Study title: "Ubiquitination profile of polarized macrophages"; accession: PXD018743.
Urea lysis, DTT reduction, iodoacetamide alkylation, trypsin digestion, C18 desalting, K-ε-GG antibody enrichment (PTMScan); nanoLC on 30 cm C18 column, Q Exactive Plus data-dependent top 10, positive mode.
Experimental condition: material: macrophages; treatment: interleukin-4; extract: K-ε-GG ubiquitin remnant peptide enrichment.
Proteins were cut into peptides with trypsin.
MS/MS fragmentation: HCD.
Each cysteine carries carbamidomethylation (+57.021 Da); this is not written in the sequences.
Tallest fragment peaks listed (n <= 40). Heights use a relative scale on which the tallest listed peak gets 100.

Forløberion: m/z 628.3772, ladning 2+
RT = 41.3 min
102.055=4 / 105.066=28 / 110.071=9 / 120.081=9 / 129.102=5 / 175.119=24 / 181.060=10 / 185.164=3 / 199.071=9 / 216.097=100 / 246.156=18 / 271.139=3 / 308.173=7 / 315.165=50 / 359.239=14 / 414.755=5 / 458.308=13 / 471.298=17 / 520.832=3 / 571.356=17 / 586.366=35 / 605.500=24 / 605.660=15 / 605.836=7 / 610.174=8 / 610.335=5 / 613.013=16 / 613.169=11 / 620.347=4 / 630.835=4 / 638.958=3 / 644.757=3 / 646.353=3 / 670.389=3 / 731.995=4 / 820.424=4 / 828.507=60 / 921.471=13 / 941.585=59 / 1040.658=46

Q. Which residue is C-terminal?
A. It is arginine (R).

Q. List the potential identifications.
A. SQVIK(+114.04)QVLAR
Confidence: very high, 99%

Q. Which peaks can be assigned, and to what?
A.
y1: 175.119
y2: 246.156
y3: 359.239
y4: 458.308
y5: 586.366
y6: 828.507
y6^2+: 414.755
y7: 941.585
y7^2+: 471.298
y8: 1040.658
y8^2+: 520.832
b2: 216.097
b3: 315.165
b5: 670.389
b2-17: 199.071

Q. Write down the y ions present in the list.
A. y1, y2, y3, y4, y5, y6, y7 and y8.